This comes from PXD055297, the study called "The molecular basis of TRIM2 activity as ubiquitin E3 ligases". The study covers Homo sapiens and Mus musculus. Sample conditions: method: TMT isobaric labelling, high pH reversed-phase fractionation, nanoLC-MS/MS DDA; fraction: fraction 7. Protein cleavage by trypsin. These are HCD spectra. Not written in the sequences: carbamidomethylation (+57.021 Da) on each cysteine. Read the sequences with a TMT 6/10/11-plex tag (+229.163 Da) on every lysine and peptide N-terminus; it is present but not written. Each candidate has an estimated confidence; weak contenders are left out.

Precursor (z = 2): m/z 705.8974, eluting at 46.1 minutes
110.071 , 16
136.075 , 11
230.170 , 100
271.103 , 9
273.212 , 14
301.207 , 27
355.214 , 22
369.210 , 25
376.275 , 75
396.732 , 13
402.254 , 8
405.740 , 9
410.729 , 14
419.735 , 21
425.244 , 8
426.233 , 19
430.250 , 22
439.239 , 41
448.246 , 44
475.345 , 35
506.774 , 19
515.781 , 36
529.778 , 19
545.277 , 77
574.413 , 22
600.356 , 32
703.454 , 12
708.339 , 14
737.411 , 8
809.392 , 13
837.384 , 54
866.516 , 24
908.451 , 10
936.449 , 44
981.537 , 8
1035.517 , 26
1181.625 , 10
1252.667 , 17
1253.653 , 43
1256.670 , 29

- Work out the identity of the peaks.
  376.275: y1 +K
475.345: y2 +V
574.413: y3 +V
703.454: y4 +E
866.516: y5 +Y
981.537: y6 +D
301.207: b1 +A
430.250: b2 +E
545.277: b3 +D
708.339: b4 +Y
837.384: b5 +E
936.449: b6 +V
1035.517: b7 +V
425.244: y5-NH3 2+
273.212: a1
402.254: a2
809.392: a5
908.451: a6
136.075: Imm-Y
230.170: cleaved tag

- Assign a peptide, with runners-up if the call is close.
  AEDYEVVK (near certain)

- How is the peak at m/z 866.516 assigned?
  m/z: 866.516 | Ion: y5 | Description: the last 5 residues (YEVVK), charge 1+